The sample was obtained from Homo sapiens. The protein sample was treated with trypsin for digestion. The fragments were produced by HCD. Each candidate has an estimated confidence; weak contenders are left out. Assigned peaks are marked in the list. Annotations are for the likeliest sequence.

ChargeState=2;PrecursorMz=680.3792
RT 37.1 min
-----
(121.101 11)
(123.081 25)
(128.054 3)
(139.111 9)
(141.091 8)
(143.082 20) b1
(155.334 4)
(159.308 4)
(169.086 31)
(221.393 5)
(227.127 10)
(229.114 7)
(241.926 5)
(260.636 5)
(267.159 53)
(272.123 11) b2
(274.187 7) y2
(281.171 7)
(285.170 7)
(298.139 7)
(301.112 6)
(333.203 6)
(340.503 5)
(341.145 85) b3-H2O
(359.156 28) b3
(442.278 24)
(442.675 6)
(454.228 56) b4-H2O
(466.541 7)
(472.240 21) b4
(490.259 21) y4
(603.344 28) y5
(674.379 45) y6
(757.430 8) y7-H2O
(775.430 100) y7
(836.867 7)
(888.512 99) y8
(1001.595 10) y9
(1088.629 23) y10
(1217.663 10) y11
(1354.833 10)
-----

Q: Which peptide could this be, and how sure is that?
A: (+43.01)-VESLLTAISEVR (prob. 99%)

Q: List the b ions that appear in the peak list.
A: b1, b2, b3 and b4.

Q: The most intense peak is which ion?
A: m/z 775.430 is assigned as y7, that is, the last 7 residues (TAISEVR), charge 1+.

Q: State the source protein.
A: RPA-related protein RADX (RADX, Q6NSI4), residues 525 to 536.